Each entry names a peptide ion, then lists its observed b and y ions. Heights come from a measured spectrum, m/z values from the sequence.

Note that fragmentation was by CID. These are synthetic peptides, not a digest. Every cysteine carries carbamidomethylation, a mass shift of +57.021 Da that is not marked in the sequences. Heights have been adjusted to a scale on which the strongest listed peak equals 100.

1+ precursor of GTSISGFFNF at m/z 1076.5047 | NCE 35
1. 427.198/6 (y3)
2. 446.225/4 (b5)
3. 503.246/4 (b6)
4. 574.266/14 (y4)
5. 631.287/24 (y5)
6. 650.314/33 (b7)
7. 718.320/100 (y6)
8. 797.383/38 (b8)
9. 831.404/27 (y7)
10. 911.426/71 (b9)
11. 918.436/51 (y8)
12. 1019.483/3 (y9)

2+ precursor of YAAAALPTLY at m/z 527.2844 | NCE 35
1. 182.081/13 (y1)
2. 235.108/1 (b2)
3. 295.165/3 (y2)
4. 306.145/2 (b3)
5. 377.182/3 (b4)
6. 396.213/16 (y3)
7. 448.219/36 (b5)
8. 493.266/100 (y4)
9. 561.303/97 (b6)
10. 606.350/46 (y5)
11. 658.356/1 (b7)
12. 677.387/4 (y6)
13. 748.424/2 (y7)
14. 759.404/5 (b8)
15. 872.488/29 (b9)

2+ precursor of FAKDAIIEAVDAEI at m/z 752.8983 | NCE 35
1. 261.145/7 (y2)
2. 332.182/3 (y3)
3. 444.745/4 (b8^2+)
4. 447.209/20 (y4)
5. 462.235/13 (b4)
6. 480.263/7 (b9^2+)
7. 529.798/5 (b10^2+)
8. 533.272/14 (b5)
9. 546.277/10 (y5)
10. 587.311/18 (b11^2+)
11. 617.314/34 (y6)
12. 622.830/22 (b12^2+)
13. 643.846/14 (y12^2+)
14. 646.356/65 (b6)
15. 679.364/100 (y13^2+)
16. 687.351/94 (b13^2+)
17. 746.357/2 (y7)
18. 759.440/22 (b7)
19. 859.441/32 (y8)
20. 888.483/53 (b8)
21. 959.520/40 (b9)
22. 972.525/8 (y9)
23. 1043.562/31 (y10)
24. 1058.588/96 (b10)
25. 1158.589/24 (y11)
26. 1173.615/25 (b11)
27. 1244.652/27 (b12)
28. 1286.684/3 (y12)
29. 1357.721/2 (y13)
30. 1373.695/3 (b13)